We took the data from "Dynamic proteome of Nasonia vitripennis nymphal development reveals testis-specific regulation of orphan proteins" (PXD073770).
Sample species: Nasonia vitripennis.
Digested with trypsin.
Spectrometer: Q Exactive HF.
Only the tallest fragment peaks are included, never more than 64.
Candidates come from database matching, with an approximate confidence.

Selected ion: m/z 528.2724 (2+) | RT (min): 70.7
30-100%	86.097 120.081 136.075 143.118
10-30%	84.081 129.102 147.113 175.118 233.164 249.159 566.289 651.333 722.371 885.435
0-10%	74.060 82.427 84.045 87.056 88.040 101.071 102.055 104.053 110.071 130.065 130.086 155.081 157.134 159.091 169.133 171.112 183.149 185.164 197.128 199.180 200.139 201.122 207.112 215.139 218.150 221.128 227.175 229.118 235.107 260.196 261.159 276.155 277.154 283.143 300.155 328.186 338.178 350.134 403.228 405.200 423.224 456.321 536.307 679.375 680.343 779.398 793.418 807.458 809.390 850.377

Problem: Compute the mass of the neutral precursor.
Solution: 1054.530 Da. Working: subtract the proton mass 1.00728 from the m/z, then multiply by 2.

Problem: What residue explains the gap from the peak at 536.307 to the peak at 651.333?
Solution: The residue mass of aspartate (D) is 115.027, which matches the gap of 115.026.

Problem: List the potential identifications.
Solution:
1. GLYADLFEK (prob. 0.99)

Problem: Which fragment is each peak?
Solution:
- 84.045: immonium E-H2O
- 84.081: immonium K-NH3
- 86.097: immonium L/I
- 88.040: immonium D
- 102.055: immonium E
- 120.081: immonium F
- 129.102: y1-H2O
- 130.086: y1-NH3
- 136.075: immonium Y
- 143.118: a2
- 147.113: y1
- 171.112: b2
- 201.122: internal DL-CO
- 207.112: internal YA-CO
- 229.118: internal DL
- 233.164: internal LF-CO
- 235.107: internal YA
- 249.159: internal LY-CO
- 261.159: internal LF
- 276.155: y2
- 277.154: internal LY
- 300.155: internal ADL
- 350.134: internal YAD
- 423.224: y3
- 536.307: y4
- 651.333: y5
- 722.371: y6
- 885.435: y7